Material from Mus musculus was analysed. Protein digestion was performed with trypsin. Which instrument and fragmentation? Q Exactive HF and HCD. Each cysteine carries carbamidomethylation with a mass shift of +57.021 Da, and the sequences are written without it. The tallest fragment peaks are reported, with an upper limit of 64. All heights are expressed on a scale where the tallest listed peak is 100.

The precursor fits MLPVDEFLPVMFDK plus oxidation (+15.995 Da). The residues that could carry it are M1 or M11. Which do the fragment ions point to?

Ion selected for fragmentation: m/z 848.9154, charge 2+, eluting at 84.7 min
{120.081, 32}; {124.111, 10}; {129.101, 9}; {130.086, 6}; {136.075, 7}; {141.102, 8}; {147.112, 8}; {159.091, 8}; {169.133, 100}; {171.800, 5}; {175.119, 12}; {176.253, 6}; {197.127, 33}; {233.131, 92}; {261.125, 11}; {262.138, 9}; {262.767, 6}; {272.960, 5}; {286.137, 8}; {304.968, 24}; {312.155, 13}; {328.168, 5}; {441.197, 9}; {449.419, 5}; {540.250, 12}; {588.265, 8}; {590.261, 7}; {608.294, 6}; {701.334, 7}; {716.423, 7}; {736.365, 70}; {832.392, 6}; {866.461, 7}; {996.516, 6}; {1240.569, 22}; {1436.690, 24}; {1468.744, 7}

The evidence from y4 at 540.250, y6 at 736.365 and y12 at 1436.690 fits M1 and not M11. With the modification at M1, the peptide reads M(+15.99)LPVDEFLPVMFDK.

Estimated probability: 99%
Explained peaks: a2 = 233.131, y6 = 736.365, b2-CH4SO = 197.127, Imm-F = 120.081, y12 = 1436.690, int. PVD = 312.155, y4 = 540.250, b2 = 261.125, y1-H2O = 129.101, int. PVDE = 441.197, y2 = 262.138, int. PVDEF = 588.265, y1 = 147.112, int. PVMFD = 590.261, y1-NH3 = 130.086, y8 = 996.516, int. PVM = 328.168